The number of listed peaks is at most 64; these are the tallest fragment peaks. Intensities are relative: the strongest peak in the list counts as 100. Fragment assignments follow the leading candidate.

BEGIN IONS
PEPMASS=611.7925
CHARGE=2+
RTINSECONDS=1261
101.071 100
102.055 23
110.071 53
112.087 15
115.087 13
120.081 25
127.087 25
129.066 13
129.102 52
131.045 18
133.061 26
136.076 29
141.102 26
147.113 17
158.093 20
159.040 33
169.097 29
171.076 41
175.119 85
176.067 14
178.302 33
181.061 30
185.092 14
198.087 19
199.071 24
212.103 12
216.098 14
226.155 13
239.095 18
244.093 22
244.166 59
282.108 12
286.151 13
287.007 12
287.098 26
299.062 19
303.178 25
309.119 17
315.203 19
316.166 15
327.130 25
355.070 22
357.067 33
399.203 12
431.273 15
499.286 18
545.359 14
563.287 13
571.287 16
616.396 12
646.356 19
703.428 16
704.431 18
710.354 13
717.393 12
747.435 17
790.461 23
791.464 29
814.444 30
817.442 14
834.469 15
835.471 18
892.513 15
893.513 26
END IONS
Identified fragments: y1 +K (147.113); y2 +P (244.166); y3 +A (315.203); y5 +TM[+15.9949] (563.287); y6 +F (710.354); y1-H2O (129.102); y2-H2O (226.155); y5-CH4SO (499.286); y6-CH4SO (646.356); y7-CH4SO (717.393); y8-CH4SO (814.444); b2-H2O (199.071); b3-H2O (327.130); a1 (102.055); imm Q (101.071); imm F (120.081)
Leading candidate: ESQPAFTM[+15.9949]APK (highly likely)
Mass error: +0.4 ppm
Bonds covered: 5 of 10
Organism: Scylla paramamosain
Measured neutral mass: 1221.570 Da
Order taken from the database: E1-A5, T7-M8

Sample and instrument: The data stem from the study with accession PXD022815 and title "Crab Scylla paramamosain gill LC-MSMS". The biological material was derived from Scylla paramamosain. The digest was prepared with trypsin. The peptide ions were fragmented by HCD; the mass spectrometer was Orbitrap Fusion Lumos.